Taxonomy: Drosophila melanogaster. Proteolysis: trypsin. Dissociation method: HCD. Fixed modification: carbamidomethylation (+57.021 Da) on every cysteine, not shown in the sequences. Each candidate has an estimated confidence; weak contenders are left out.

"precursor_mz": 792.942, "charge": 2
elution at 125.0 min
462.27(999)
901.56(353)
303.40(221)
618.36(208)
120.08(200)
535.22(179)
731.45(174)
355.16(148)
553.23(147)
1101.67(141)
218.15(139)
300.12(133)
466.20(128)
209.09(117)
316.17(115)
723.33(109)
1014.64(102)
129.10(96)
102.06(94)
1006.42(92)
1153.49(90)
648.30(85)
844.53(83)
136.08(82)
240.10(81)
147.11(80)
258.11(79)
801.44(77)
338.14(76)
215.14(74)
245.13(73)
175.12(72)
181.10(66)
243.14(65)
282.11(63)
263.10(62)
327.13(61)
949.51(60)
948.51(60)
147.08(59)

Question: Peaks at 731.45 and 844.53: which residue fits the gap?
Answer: Between the peaks lies a gap of 113.08, matching leucine or isoleucine (L/I), for which the residue mass is 113.08.

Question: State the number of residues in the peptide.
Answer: 15 residues.

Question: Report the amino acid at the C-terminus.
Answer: Residue: lysine (K).

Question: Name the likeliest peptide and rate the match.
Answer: EPEQSLGIIGVPFAK
Reliability: 0.99
Lower-ranked matches: none found

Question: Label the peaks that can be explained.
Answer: 102.06 is a1; 120.08 is imm. F; 129.10 is y1-H2O; 147.11 is y1; 209.09 is b2-H2O; 218.15 is y2; 240.10 is int EQ-H2O; 245.13 is int PF; 258.11 is int EQ; 316.17 is int PFA; 338.14 is b3-H2O; 355.16 is int PEQ; 462.27 is y4; 466.20 is b4-H2O; 553.23 is b5-H2O; 618.36 is y6; 723.33 is b7-H2O; 731.45 is y7; 844.53 is y8; 901.56 is y9; 949.51 is b9-H2O; 1014.64 is y10; 1101.67 is y11

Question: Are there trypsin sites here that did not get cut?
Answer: Zero missed sites.

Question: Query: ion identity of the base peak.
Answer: That's y4 at m/z 462.27, in other words the last 4 residues (PFAK), charge 1+.

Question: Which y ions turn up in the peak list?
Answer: y1, y2, y4, y6, y7, y8, y9, y10 and y11.